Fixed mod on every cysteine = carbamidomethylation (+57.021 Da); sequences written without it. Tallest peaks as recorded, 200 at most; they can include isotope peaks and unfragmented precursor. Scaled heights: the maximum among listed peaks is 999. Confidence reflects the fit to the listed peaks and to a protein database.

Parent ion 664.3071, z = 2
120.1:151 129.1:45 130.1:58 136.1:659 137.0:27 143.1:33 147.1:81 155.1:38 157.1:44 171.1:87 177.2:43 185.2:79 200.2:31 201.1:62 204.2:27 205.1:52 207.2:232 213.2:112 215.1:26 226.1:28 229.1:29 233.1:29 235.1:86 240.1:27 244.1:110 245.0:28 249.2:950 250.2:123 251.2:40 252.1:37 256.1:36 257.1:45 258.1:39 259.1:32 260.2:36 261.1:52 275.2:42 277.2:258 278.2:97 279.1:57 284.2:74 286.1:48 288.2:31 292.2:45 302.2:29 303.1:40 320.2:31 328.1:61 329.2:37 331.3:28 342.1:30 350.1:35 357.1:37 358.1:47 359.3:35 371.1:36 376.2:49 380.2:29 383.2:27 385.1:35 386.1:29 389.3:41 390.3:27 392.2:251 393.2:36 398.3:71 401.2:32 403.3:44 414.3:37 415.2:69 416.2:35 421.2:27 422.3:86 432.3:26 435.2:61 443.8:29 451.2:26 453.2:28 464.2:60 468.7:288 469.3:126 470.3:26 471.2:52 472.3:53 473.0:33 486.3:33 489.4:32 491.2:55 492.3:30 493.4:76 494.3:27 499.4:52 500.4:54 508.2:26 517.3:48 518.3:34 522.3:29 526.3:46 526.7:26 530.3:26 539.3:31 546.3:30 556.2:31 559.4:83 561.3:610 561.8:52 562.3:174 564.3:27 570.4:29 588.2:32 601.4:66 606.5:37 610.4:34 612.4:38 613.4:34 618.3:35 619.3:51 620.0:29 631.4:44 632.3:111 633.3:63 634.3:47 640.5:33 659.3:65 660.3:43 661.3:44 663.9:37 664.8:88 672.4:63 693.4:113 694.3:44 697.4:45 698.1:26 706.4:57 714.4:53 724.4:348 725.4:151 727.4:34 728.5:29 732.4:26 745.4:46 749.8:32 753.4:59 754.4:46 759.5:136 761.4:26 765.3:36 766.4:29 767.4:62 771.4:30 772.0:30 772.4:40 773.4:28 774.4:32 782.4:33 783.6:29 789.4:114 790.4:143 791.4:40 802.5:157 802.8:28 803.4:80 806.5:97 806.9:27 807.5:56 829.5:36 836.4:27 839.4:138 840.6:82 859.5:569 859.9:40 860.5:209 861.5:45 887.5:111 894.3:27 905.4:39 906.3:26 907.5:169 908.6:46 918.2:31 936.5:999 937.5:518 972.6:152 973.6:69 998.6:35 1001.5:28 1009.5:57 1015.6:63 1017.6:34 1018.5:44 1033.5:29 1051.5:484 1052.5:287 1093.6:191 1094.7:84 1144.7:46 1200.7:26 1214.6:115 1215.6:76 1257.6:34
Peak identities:
mz,ion
136.1,Imm-Y
147.1,y1
249.2,a2
277.2,b2
278.2,y2
392.2,b3
393.2,b3 M+1
464.2,y3
468.7,y7 2+
471.2,b4-H2O
489.4,b4
561.3,y4
724.4,y5
725.4,y5 M+1
767.4,b6
839.4,y6
840.6,y6 M+1
936.5,y7
937.5,y7 M+1
1051.5,y8
1052.5,y8 M+1
1214.6,y9
1215.6,y9 M+1
Rank 1: LYDPDYPWMK
Confidence: 99%
Molecular formula: C64H86N12O17S
Calculated mass: 1326.5955 Da
Error: +3.2 ppm
Matched intensity: 40%
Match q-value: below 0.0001
Species: Nitrosopumilus maritimus
Measured neutral mass: 1326.600 Da
Order not shown by the fragments: none

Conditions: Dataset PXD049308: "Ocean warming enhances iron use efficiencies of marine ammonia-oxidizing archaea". Species sampled: Nitrosopumilus maritimus SCM1. Experimental condition: strain: SCM1; material: whole cells; medium: trace metal clean medium with 1 mM ammonia. Proteins were cut into peptides with trypsin. MS/MS acquired on Orbitrap Fusion. Low-resolution MS/MS; allow 0.5 m/z on fragment masses.